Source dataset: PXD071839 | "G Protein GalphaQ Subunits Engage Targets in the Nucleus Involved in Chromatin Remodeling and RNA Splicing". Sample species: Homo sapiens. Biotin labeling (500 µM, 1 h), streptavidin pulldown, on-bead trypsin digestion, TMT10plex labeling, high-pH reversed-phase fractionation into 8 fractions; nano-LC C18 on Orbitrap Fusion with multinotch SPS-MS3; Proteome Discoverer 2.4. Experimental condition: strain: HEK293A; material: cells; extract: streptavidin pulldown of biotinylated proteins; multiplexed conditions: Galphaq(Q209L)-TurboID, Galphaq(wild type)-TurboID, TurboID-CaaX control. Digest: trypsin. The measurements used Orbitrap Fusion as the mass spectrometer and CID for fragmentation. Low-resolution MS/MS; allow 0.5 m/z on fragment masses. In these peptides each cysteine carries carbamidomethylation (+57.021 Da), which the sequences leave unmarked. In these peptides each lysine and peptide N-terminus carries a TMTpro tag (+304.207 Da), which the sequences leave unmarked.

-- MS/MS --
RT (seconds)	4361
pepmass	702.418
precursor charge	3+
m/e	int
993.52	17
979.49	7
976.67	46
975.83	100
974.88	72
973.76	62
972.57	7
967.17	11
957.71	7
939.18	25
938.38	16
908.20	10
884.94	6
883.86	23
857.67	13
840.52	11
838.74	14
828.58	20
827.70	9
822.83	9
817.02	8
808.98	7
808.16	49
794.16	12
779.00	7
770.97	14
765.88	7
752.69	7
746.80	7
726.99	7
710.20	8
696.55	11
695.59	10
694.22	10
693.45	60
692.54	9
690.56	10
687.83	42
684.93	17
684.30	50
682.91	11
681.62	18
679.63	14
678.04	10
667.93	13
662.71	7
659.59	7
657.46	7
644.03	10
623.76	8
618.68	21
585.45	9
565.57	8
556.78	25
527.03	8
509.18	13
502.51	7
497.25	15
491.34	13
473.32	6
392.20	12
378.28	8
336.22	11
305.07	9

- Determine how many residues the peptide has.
  14 residues in total.

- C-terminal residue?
  K = lysine.

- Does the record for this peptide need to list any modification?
  No.

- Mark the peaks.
  565.57 y2, 993.52 y6, 710.20 y10²⁺, 808.16 y12²⁺, 857.67 y13²⁺, 392.20 b1, 491.34 b2, 556.78 b8²⁺, 770.97 b12²⁺, 684.30 y3-H2O, 473.32 b2-H2O, 693.45 b11-H2O²⁺, 696.55 parent-H2O³⁺

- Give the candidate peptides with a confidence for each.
  1. SVPVTPARPPPHNK 90%

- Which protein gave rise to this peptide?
  Cell division cycle-associated protein 3 (CDCA3, Q99618), residues 6 to 19.